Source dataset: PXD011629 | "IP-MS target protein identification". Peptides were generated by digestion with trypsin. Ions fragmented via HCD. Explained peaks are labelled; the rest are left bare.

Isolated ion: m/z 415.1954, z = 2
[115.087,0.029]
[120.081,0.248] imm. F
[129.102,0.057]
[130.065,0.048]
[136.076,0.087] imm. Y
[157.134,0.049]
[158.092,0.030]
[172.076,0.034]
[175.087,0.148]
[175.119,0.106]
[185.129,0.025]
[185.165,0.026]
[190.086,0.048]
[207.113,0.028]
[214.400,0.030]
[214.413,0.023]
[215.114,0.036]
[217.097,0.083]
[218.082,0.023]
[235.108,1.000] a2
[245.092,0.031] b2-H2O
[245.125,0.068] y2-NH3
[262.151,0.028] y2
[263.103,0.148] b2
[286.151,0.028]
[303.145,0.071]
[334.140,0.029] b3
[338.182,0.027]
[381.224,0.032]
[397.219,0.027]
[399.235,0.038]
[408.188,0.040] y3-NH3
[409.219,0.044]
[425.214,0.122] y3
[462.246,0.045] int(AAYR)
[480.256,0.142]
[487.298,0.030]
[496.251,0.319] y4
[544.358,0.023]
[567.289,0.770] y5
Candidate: DFAAYRS, probability 0.95
Modifications: none
Formula: C37H52N10O12
Theoretical neutral mass: 828.3766 Da
Mass error: -0.4 ppm
Intensity explained: 70%
Bond coverage: 4 of 6
Protein's organism: Homo sapiens
Observed mass: 828.376 Da
Order not fixed by the main ion series: D1-F2, R6-S7